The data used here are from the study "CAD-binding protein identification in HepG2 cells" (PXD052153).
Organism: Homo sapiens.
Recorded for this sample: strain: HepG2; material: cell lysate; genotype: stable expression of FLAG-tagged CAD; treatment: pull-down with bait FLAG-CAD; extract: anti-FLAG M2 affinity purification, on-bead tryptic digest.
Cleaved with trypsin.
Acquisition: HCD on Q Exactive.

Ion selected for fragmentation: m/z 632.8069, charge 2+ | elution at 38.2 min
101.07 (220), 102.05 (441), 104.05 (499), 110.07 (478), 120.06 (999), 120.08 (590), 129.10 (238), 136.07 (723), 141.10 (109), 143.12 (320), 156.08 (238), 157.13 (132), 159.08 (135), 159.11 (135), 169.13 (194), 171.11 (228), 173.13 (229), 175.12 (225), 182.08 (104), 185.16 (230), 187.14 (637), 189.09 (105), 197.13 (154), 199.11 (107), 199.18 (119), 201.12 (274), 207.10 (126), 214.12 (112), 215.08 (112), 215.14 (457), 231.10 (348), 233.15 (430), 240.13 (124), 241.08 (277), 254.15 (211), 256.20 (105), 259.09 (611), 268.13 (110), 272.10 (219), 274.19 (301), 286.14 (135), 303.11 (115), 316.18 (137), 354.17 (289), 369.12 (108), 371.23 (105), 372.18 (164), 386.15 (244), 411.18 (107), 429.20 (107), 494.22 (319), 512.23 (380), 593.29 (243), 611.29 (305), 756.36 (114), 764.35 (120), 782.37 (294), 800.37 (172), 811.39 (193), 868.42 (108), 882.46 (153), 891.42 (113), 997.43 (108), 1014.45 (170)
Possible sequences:
  EELGTVNGMTIT, 99%
Precursor error: -1.9 ppm
Intensity explained: 41%
Bonds covered: 6 of 11
Protein match: Multifunctional protein CAD (CAD, P27708)
Order not shown by the fragments: T5-G8, M9-T10
Interpreted peaks: 120.06 (y1), 233.15 (y2), 259.09 (b2), 372.18 (b3), 429.20 (b4), 800.37 (b8), 215.14 (y2-H2O), 316.18 (y3-H2O), 241.08 (b2-H2O), 354.17 (b3-H2O), 411.18 (b4-H2O), 512.23 (b5-H2O), 611.29 (b6-H2O), 782.37 (b8-H2O), 1014.45 (b10-H2O), 102.05 (a1), 231.10 (a2), 303.11 (int(NGM)), 371.23 (int(LGTV)), 104.05 (imm. M)